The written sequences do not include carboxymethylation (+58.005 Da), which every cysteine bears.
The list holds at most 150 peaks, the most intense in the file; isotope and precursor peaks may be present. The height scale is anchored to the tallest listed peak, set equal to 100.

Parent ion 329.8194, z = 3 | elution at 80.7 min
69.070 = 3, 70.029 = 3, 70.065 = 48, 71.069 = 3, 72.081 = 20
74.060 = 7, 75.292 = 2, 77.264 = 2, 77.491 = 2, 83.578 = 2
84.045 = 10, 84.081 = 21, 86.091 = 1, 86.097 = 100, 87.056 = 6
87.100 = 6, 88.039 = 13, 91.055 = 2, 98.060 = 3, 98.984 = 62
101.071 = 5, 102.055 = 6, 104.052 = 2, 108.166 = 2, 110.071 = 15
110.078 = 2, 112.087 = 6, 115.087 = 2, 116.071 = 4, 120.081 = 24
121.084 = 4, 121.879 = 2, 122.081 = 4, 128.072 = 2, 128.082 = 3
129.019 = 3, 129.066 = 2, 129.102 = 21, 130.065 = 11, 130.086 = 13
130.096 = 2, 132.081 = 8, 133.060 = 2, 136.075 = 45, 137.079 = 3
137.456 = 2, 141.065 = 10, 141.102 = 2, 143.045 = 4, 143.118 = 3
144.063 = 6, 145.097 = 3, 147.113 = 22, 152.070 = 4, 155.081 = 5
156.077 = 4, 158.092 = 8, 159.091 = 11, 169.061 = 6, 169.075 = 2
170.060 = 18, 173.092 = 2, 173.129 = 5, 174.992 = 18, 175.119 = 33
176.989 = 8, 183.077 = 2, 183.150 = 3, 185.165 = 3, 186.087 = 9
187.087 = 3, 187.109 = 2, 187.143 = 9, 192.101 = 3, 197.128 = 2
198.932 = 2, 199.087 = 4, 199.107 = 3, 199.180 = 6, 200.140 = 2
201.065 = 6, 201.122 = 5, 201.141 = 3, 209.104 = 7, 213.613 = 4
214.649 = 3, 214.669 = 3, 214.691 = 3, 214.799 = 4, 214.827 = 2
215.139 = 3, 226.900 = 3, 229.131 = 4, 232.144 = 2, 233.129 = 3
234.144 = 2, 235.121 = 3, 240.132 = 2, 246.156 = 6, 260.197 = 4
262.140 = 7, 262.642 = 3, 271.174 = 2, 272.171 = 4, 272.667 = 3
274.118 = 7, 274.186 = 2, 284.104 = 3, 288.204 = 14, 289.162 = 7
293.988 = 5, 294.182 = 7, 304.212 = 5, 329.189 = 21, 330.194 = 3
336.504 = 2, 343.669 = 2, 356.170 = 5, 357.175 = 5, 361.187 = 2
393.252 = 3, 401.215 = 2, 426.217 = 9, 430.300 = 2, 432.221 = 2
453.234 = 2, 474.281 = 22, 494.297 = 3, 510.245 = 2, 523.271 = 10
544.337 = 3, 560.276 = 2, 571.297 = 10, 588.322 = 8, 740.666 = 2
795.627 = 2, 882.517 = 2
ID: DWYPHNR
Match probability: 85%
Lower-ranked matches: anything else (prob. 15%)
Modified residues: none | Elemental formula: C45H58N14O12 | Calculated monoisotopic mass: 986.4359 Da | Precursor error: +0.5 ppm | Matched intensity: 24% | Cleavages seen: 5 of 6 | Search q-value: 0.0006 | Protein match: Heat shock protein beta-1 (HSPB1, F7I2I3) | Species: Callithrix jacchus | Neutral mass: 986.436 Da
Ion assignments: P immonium (70.07); P immonium isotope (71.07); N immonium (87.06); a1 (88.04); H immonium (110.07); R-NH3 immonium (112.09); Y immonium (136.08); Y immonium isotope (137.08); y1-NH3 (158.09); W immonium (159.09); y1 (175.12); y3 2+ (213.61); y4 2+ (262.14); y4 2+ isotope (262.64); a2 (274.12); b2-H2O (284.10); y2 (289.16); y5 2+ (343.67); y3 (426.22); y4 (523.27)

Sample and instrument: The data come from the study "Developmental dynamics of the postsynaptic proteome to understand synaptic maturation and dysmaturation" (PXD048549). Species in the dataset: Callithrix jacchus and Mus musculus. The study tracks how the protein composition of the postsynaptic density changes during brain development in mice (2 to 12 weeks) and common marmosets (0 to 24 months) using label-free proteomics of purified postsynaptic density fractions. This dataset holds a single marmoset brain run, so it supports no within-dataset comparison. The sample: health: normal; time: adult; extract: postsynaptic density fraction. Protease used: trypsin. How were the spectra acquired? On Q Exactive HF-X, using HCD.